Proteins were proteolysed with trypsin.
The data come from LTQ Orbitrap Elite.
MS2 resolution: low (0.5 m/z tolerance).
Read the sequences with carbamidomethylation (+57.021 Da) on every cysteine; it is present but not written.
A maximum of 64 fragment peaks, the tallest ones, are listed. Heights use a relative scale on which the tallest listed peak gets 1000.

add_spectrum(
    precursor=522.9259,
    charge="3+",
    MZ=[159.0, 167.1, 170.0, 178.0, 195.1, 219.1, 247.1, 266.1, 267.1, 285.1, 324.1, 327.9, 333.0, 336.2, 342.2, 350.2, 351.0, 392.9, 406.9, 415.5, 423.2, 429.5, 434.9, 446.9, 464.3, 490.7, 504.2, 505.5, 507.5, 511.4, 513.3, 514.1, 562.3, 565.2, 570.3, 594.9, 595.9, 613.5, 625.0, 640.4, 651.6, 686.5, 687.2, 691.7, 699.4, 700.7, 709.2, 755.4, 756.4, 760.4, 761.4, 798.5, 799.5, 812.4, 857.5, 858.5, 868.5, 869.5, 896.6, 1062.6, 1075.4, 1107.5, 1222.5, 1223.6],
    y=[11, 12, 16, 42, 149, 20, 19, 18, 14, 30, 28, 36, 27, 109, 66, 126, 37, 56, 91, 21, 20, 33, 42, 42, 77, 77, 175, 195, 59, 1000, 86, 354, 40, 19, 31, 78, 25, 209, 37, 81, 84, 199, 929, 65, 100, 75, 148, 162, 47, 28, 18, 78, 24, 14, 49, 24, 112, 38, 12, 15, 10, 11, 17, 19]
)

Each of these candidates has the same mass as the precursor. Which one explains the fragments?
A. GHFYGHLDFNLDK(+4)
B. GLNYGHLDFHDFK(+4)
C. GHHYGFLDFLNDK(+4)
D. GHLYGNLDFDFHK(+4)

Result: A, GHFYGHLDFNLDK(+4). Counting the matched b and y ions gives 21 for A, 7 for B, 15 for C and 8 for D.

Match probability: 99%
Fragment assignments:
  640.4 y5
  868.5 y7
  434.9 y7(2+)
  336.2 y8(3+)
  1062.6 y9
  613.5 y10(2+)
  687.2 y11(2+)
  504.2 y12(3+)
  195.1 b2
  342.2 b3
  562.3 b5
  699.4 b6
  350.2 b6(2+)
  812.4 b7
  406.9 b7(2+)
  464.3 b8(2+)
  594.9 b10(2+)
  651.6 b11(2+)
  709.2 b12(2+)
  324.1 b3-18
  755.4 y6 or y12(2+)
  869.5 y7 13C